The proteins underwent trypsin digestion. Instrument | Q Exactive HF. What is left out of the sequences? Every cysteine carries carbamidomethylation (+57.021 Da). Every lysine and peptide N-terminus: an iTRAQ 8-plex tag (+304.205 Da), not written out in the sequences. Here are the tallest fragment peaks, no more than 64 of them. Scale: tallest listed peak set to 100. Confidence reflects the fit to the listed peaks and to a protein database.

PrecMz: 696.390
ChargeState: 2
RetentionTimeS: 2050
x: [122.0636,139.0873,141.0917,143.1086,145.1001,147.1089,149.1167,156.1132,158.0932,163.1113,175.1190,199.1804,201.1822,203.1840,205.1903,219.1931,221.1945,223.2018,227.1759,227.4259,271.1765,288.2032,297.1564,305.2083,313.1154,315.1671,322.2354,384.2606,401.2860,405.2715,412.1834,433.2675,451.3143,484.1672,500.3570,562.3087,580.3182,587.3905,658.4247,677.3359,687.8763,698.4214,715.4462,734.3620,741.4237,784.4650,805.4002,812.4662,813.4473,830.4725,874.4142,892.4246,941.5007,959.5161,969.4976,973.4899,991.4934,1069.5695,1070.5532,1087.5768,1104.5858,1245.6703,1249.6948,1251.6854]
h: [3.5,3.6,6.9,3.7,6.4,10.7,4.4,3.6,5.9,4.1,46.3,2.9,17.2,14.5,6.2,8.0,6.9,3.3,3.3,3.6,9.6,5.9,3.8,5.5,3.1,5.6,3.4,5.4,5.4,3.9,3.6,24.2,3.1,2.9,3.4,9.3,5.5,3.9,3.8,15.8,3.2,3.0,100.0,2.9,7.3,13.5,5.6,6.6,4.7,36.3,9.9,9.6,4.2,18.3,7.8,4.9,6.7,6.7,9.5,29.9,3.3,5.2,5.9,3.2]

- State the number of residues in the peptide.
  The peptide has 10 residues.

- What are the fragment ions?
  - 175.1190: y1
- 288.2032: y2
- 401.2860: y3
- 500.3570: y4
- 587.3905: y5
- 658.4247: y6
- 715.4462: y7
- 830.4725: y8
- 959.5161: y9
- 433.2675: b1
- 562.3087: b2
- 677.3359: b3
- 734.3620: b4
- 805.4002: b5
- 892.4246: b6
- 991.4934: b7
- 1104.5858: b8
- 158.0932: y1-17
- 271.1765: y2-17
- 384.2606: y3-17
- 698.4214: y7-17
- 812.4662: y8-18
- 813.4473: y8-17
- 941.5007: y9-18
- 874.4142: b6-18
- 973.4899: b7-18
- 405.2715: a1
- 687.8763: precursor-17(2+)
- 199.1804: int(IL-28)
- 227.1759: int(IL)
- 315.1671: int(GASV)

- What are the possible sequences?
  QEN[+0.9840]GASVILR
Probability correct: 99%

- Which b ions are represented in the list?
  b1, b2, b3, b4, b5, b6, b7 and b8.

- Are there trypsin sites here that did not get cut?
  None were missed.

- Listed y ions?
  y1, y2, y3, y4, y5, y6, y7, y8 and y9.

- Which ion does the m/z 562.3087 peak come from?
  What appears at m/z 562.3087 is b2, namely the first 2 residues (QE), charge 1+.